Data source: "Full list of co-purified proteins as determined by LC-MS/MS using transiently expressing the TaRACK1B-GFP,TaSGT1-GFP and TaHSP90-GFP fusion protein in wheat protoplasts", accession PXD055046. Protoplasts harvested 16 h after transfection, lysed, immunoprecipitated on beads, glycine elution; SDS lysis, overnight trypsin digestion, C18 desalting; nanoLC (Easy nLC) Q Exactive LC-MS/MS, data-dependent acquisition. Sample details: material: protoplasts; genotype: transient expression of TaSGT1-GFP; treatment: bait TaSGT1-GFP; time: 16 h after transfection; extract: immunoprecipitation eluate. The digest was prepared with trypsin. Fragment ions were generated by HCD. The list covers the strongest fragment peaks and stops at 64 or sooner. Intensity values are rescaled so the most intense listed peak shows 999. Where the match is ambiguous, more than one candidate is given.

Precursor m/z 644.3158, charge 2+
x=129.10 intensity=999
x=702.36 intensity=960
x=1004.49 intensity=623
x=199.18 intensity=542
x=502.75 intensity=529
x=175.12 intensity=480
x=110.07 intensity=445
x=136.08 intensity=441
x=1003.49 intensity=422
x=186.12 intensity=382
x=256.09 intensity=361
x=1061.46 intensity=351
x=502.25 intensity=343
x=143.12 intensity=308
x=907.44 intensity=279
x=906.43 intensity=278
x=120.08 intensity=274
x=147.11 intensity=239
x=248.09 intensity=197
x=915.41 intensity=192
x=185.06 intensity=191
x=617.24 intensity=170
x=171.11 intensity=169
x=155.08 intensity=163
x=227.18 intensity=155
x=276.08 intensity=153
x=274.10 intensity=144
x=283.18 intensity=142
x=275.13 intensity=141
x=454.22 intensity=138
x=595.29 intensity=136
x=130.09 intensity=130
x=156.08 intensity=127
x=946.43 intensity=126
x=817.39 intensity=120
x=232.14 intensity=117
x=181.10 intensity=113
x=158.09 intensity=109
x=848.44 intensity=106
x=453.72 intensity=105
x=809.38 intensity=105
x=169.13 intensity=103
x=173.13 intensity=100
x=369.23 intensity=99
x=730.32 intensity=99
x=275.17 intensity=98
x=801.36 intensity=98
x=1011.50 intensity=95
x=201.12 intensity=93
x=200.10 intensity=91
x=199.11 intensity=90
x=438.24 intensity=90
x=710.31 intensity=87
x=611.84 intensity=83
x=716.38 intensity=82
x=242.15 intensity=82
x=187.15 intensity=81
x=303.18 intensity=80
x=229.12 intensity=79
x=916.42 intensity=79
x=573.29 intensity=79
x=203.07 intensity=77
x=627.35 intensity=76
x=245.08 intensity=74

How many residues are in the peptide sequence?
11 amino acid residues.

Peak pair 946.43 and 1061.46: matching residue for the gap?
The observed gap, 115.03, agrees with the residue mass of aspartate (D), 115.03.

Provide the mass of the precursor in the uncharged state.
1286.617 Da, which is the difference m/z − 1.00728 multiplied by 2.

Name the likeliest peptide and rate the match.
* LLDEDPAVMER - 99%

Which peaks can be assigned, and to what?
  158.09 y_1-NH3
  175.12 y_1
  199.18 a_2
  227.18 b_2
  702.36 y_6
  817.39 y_7
  946.43 y_8
  1061.46 y_9